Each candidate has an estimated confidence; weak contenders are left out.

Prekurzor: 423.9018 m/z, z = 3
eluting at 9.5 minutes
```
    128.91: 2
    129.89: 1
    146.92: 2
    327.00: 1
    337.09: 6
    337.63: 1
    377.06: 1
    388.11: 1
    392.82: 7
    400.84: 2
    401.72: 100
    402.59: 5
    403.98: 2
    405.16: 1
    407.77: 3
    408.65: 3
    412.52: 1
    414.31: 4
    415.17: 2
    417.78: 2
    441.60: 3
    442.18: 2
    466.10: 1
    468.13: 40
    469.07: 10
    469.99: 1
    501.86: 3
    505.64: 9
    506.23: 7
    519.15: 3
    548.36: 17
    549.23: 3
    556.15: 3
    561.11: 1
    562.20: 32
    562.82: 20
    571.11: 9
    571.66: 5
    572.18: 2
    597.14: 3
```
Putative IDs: {"QGADPQREKLK": "near certain, 98%"}
Error: -0.1 ppm
Explained intensity: 51%
Backbone bonds with an ion: 6 of 10
From protein: Lethal(2) giant larvae protein homolog 1 (LLGL1, Q15334)
Position in protein: 9-19
Fragment assignments:
```
    128.91: 2 <unassigned>
    129.89: 1 <unassigned>
    146.92: 2 <y1+>
    327.00: 1 <unassigned>
    337.09: 6 <y5++>
    337.63: 1 <unassigned>
    377.06: 1 <unassigned>
    388.11: 1 <unassigned>
    392.82: 7 <unassigned>
    400.84: 2 <unassigned>
    401.72: 100 <y6++>
    402.59: 5 <unassigned>
    403.98: 2 <unassigned>
    405.16: 1 <unassigned>
    407.77: 3 <unassigned>
    408.65: 3 <unassigned>
    412.52: 1 <unassigned>
    414.31: 4 <unassigned>
    415.17: 2 <unassigned>
    417.78: 2 <unassigned>
    441.60: 3 <b8++>
    442.18: 2 <unassigned>
    466.10: 1 <unassigned>
    468.13: 40 <unassigned>
    469.07: 10 <unassigned>
    469.99: 1 <unassigned>
    501.86: 3 <unassigned>
    505.64: 9 <b9++>
    506.23: 7 <unassigned>
    519.15: 3 <unassigned>
    548.36: 17 <unassigned>
    549.23: 3 <unassigned>
    556.15: 3 <unassigned>
    561.11: 1 <unassigned>
    562.20: 32 <b10++>
    562.82: 20 <unassigned>
    571.11: 9 <y10++>
    571.66: 5 <unassigned>
    572.18: 2 <unassigned>
    597.14: 3 <b6+>
```

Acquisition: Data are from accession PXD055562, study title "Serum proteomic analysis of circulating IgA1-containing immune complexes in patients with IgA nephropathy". Sample origin: Homo sapiens. The study asks which serum proteins travel with IgA1 in circulating immune complexes in IgA nephropathy. Serum IgA1 from patients and healthy controls was purified and separated by size exclusion chromatography into three molecular forms: immune complexes, polymeric IgA1 and monomeric IgA1. Each form was proteolytically digested and its proteome profiled by LC-MS. Proteins were cut into peptides with trypsin. The mass spectrometer used for acquisition was LTQ Orbitrap Velos. The fragment scans are low resolution (about ±0.5 m/z).